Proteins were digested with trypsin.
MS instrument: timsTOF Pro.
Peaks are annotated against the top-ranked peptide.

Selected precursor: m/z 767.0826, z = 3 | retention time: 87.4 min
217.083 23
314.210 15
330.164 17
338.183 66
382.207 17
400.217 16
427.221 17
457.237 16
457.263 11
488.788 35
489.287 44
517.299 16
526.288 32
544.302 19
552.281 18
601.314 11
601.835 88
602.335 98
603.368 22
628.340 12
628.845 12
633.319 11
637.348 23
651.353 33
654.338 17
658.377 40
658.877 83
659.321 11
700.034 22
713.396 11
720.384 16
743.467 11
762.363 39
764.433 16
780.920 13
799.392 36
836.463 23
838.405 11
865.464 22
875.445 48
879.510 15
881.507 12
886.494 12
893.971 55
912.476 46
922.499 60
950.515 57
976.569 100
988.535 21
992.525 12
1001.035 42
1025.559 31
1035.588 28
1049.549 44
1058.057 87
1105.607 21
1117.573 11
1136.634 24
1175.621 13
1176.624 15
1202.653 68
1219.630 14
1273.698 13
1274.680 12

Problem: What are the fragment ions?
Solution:
338.18  y2
552.28  y4
651.35  y5
764.43  y6
865.46  y7
922.50  y8
1035.59  y9
1136.63  y10
1273.70  y11
637.35  y11^2+
836.46  y15^2+
893.97  y16^2+
950.52  y17^2+
1001.04  y18^2+
1058.06  y19^2+
400.22  b4
628.34  b6
628.85  y11-17^2+
713.40  y13-18^2+
992.53  y18-17^2+
1049.55  y19-17^2+
1105.61  y20-18^2+
382.21  b4-18
314.21  int. TIV

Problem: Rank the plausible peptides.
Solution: AINTLDLDGLHTLGTIVVDYR
Probability correct: 99%

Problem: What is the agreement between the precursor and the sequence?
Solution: Expected m/z 767.0813; deviation +1.7 ppm.

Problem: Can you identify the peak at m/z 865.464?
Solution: You are looking at y7 at m/z 865.464, which corresponds to the last 7 residues (TIVVDYR), charge 1+.

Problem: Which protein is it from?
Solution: Clu domain-containing protein (EDS130_LOCUS26456, A0A814XXE4, Adineta ricciae), residues 495 to 515; number of other genes with the same peptide: 11.